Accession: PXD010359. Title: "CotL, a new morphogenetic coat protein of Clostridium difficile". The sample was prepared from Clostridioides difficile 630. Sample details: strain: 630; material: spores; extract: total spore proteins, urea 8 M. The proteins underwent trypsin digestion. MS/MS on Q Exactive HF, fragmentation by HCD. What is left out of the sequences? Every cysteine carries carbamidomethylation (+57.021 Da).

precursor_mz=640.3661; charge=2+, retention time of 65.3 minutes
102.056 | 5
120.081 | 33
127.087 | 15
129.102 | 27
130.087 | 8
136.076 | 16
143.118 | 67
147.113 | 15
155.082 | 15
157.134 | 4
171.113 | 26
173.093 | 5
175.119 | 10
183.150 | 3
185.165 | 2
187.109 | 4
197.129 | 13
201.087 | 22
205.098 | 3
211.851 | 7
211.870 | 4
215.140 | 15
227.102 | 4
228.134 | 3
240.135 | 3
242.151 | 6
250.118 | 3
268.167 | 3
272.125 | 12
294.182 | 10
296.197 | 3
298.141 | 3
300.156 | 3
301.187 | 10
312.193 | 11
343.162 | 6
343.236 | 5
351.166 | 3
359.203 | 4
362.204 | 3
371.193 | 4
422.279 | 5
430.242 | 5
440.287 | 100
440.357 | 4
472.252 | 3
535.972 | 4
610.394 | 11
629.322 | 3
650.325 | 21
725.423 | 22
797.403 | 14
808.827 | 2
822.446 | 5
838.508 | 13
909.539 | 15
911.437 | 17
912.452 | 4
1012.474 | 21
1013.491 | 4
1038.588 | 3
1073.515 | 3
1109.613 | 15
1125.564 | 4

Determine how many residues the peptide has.
13 amino acid residues.

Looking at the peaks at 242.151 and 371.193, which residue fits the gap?
Taking the difference yields 129.042, in agreement with glutamate (E), residue mass 129.043.

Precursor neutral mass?
1278.718 Da, i.e. (m/z − 1.00728) × 2.

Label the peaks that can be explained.
102.056 = imm. E | 129.102 = y1-H2O | 130.087 = y1-NH3 | 143.118 = a2 | 147.113 = y1 | 171.113 = b2 | 173.093 = int. AE-CO | 197.129 = int. PV | 201.087 = int. AE | 242.151 = b3 | 268.167 = int. GLP | 272.125 = int. AEA | 294.182 = int. PPV | 300.156 = int. VAE | 343.236 = y3 | 371.193 = b4 | 422.279 = y4-H2O | 440.287 = y4 | 610.394 = y6 | 725.423 = y7 | 822.446 = b9-H2O | 838.508 = y8 | 909.539 = y9 | 1038.588 = y10 | 1109.613 = y11

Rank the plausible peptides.
* AVAEALDGLPPVK - 0.99

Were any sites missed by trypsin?
No, none.

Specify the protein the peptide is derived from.
Fe-s iron-sulfur cluster assembly protein, nifu family (CD630_12800, Q18BE3), residues 88 to 100.

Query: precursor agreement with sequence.
-0.6 ppm, based on a calculated m/z of 640.3665.

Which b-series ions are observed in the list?
b2, b3 and b4.